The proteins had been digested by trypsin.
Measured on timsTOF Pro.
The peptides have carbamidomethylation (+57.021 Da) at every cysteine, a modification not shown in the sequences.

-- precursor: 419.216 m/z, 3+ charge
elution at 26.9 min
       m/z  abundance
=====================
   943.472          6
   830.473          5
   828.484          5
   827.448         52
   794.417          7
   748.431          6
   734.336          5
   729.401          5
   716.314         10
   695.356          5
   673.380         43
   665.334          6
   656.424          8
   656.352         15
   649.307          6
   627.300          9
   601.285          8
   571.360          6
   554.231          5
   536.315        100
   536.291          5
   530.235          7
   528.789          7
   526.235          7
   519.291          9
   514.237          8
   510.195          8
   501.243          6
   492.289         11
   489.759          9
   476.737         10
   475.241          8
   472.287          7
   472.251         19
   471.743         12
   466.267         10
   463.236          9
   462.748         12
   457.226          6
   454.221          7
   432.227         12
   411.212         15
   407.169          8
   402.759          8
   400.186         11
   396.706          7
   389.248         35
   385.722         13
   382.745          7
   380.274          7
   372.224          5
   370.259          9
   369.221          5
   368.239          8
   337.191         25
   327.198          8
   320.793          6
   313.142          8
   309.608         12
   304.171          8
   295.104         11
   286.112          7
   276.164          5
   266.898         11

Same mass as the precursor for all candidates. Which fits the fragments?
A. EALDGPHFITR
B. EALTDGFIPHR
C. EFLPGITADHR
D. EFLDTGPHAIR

EALDGPHFITR, listed as A.

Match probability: 0.99
Explained peaks:
276.164  y2
337.191  y5^2+
372.224  y3-NH3
385.722  y6^2+
389.248  y3
463.236  y8-NH3^2+
471.743  y8^2+
519.291  y4-NH3
536.315  y4
656.352  y5-NH3
673.380  y5
827.448  y7